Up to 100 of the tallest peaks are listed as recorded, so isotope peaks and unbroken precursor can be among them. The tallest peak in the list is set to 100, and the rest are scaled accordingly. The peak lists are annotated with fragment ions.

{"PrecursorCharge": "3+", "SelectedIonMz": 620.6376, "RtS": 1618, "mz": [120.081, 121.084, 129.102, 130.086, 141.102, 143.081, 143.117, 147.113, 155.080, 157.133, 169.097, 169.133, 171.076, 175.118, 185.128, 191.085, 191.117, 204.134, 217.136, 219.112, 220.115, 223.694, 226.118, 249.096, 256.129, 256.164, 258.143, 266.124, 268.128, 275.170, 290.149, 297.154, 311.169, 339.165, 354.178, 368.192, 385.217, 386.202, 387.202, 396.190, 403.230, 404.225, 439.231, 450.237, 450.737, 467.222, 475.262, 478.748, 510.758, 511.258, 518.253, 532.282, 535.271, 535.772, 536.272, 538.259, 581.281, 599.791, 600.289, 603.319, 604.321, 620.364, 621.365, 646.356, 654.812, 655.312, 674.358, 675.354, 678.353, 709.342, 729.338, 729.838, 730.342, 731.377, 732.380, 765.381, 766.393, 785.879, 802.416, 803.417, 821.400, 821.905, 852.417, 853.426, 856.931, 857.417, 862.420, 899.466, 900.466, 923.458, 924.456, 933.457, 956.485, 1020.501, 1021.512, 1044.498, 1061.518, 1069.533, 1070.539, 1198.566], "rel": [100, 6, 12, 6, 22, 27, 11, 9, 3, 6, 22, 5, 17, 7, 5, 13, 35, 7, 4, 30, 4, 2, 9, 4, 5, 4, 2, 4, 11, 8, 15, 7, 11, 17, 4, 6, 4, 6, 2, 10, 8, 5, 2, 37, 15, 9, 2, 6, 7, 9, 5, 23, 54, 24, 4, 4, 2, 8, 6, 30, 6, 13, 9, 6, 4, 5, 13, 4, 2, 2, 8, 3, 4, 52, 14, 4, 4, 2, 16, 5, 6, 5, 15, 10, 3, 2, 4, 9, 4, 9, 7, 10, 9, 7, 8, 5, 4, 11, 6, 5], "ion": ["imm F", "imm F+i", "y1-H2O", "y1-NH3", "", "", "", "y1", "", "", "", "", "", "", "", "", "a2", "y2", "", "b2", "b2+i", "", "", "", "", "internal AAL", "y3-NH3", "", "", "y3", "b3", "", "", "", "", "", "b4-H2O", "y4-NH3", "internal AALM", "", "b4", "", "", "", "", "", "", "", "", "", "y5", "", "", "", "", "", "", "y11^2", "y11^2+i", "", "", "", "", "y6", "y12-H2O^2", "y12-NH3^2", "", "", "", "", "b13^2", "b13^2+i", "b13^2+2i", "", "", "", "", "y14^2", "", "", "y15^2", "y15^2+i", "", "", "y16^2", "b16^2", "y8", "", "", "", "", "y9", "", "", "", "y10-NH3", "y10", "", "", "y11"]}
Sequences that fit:
1. FAALMQHQATDKDQAGK (99%)
PTMs: none; Molecular formula: C79H126N24O26S; Calculated monoisotopic mass: 1858.8996 Da; Bonds covered: 14 of 16; Source protein: Lariat debranching enzyme (Dbr1, Q923B1); Protein's organism: Mus musculus; Residues whose order the peaks leave open: M5-Q6, T10-D11

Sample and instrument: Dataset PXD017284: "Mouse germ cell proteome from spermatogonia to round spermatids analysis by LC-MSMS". Species: Mus musculus. Digestion was done with trypsin. The instrument in this experiment was Q Exactive HF; ions were fragmented by HCD.